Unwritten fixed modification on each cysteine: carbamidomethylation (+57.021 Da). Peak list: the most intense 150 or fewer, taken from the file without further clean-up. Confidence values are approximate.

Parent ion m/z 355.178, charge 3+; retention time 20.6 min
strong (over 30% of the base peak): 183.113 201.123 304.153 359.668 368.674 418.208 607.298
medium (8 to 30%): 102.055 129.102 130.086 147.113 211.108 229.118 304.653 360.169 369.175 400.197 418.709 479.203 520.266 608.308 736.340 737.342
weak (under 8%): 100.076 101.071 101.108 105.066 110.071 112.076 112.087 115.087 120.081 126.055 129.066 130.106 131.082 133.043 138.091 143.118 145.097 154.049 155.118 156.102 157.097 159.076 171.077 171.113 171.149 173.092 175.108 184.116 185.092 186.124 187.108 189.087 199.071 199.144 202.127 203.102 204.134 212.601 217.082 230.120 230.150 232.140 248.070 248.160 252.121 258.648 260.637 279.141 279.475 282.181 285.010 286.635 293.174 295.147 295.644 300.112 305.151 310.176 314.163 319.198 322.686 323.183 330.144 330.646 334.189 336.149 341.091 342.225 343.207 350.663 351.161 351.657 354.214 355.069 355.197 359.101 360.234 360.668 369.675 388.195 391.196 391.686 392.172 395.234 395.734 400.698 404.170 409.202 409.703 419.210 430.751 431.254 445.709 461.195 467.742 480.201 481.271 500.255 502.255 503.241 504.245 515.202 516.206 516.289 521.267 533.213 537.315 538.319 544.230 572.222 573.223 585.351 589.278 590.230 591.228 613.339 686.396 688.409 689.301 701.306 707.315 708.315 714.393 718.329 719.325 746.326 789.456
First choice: EVVESCRGK
Estimated confidence: firm
Modified residues: only the fixed ones; Theoretical neutral mass: 1062.5128 Da; Matched intensity: 66%; From protein: UDP-glucose 6-dehydrogenase (UGDH, O60701); Order taken from the database: none
Peak assignments:
  101.108 imm K
  102.055 a1
  112.087 imm R-NH3
  129.102 y1-H2O
  130.086 y1-NH3
  130.106 y1-H2O iso1
  133.043 imm C(cam)
  147.113 y1
  171.149 VV-CO internal
  186.124 y2-H2O
  187.108 y2-NH3
  189.087 ES-CO internal
  199.071 ES-H2O internal
  199.144 VV internal
  201.123 a2
  202.127 a2 iso1
  204.134 y2
  211.108 b2-H2O
  217.082 ES internal
  229.118 b2
  230.120 b2 iso1
  248.070 SC internal
  252.121 y4-NH3²⁺
  260.637 y4²⁺
  279.141 y7³⁺
  279.475 y7³⁺ iso1
  295.147 y5-H2O²⁺
  304.153 y5²⁺
  304.653 y5²⁺ iso1
  310.176 b3-H2O
  342.225 y3-H2O
  343.207 y3-NH3
  359.668 y6-H2O²⁺
  360.169 y6-H2O²⁺ iso1
  360.234 y3
  360.668 y6-H2O²⁺ iso2
  368.674 y6²⁺
  369.175 y6²⁺ iso1
  369.675 y6²⁺ iso2
  404.170 SCR internal
  409.202 y7-H2O²⁺
  409.703 y7-H2O²⁺ iso1
  418.208 y7²⁺
  418.709 y7²⁺ iso1
  419.210 y7²⁺ iso2
  461.195 SCRG internal
  467.742 y8²⁺
  502.255 y4-H2O
  503.241 y4-NH3
  504.245 y4-NH3 iso1
  520.266 y4
  521.267 y4 iso1
  533.213 ESCR internal
  607.298 y5
  718.329 y6-H2O
  736.340 y6
  737.342 y6 iso1

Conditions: The sample analysed here came from Homo sapiens. Conditions of this sample: material: colorectal tissue, microdissected cells (FFPE); clinical group: adenoma. Protein digestion was performed with trypsin. Fragmentation was done with HCD.